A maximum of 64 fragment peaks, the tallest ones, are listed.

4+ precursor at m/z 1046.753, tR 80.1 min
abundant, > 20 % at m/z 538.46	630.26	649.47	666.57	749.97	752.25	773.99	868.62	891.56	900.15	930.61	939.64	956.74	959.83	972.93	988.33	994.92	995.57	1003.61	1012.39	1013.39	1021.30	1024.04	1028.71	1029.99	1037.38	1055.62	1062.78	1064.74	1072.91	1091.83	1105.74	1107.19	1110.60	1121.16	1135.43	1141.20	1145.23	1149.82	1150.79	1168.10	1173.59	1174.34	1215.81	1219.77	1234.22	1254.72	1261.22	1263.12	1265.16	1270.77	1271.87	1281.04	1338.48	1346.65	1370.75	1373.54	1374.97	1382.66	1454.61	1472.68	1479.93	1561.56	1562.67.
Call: TAQALAQLAAQHSQSGSTTTSSWDMGSTTQSPSLVQYDLK as its M+1 isotope (80%)
Fragment annotation: 538.46 -> y4; 649.47 -> y5-NH3; 666.57 -> y5; 868.62 -> b9; 939.64 -> b10; 1021.30 -> b21++; 1028.71 -> y18++; 1055.62 -> b22-H2O++; 1062.78 -> y9; 1064.74 -> b22++; 1149.82 -> y10; 1150.79 -> y10 isotope; 1281.04 -> b25++; 1382.66 -> y26++; 1479.93 -> y13; 1561.56 -> b31++

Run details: The analysed material came from Homo sapiens. Experimental condition: strain: HUVEC; material: cells. Digestion enzyme: trypsin. Instrument = LTQ Orbitrap Elite; fragmentation = CID. MS2 resolution: low (0.5 m/z tolerance).